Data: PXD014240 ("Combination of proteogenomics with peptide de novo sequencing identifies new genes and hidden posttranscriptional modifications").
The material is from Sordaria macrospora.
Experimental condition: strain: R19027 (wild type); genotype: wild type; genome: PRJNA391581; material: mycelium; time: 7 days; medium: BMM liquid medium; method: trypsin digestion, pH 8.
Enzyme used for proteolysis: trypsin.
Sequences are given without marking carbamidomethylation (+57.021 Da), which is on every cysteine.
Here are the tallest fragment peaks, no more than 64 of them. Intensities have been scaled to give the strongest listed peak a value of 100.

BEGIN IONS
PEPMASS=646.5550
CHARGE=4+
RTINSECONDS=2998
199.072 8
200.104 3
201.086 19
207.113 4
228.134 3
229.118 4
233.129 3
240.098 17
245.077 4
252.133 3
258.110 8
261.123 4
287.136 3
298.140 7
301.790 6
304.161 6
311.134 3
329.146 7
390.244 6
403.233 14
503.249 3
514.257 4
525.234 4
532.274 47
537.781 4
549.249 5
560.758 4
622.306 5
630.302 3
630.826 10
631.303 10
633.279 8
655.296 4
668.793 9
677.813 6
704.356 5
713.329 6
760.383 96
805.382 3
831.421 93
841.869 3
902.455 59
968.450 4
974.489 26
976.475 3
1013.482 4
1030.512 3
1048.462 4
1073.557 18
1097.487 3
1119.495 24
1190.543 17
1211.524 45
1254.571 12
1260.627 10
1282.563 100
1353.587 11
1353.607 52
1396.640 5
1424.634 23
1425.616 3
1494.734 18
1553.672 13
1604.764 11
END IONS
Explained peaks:
200.10  internal-QA
201.09  internal-AE
229.12  internal-LD
233.13  a2
240.10  internal-EQ-H2O
245.08  internal-DE
258.11  internal-EQ
261.12  b2
287.14  y2-NH3
304.16  y2
311.13  internal-AEQ-H2O
329.15  internal-AEQ
403.23  y3
503.25  b4
514.26  y4-H2O
532.27  y4
549.25  b9 2+
631.30  b5
633.28  b11-NH3 2+
668.79  b12-NH3 2+
760.38  y6
831.42  y7
902.46  y8
968.45  b8
1013.48  y9-NH3
1030.51  y9
1097.49  b9
1211.52  b10
1254.57  a11
1282.56  b11
1353.61  b12
1396.64  a13
1424.63  b13
1553.67  b14
Peptide: YPLEQHAEENAAAEQAALDEVER
Assignment confidence: near certain
Other candidates: none close
PTMs: none
Error: +0.9 ppm
Explained intensity: 74%
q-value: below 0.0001
Source protein: 4-aminobutyrate aminotransferase (SMACR_01953, A0A8S8ZN27)
Precursor neutral mass: 2582.191 Da
Residues whose order the peaks leave open: Y1-P2, L3-E4, H6-E8, L18-D19, E22-R23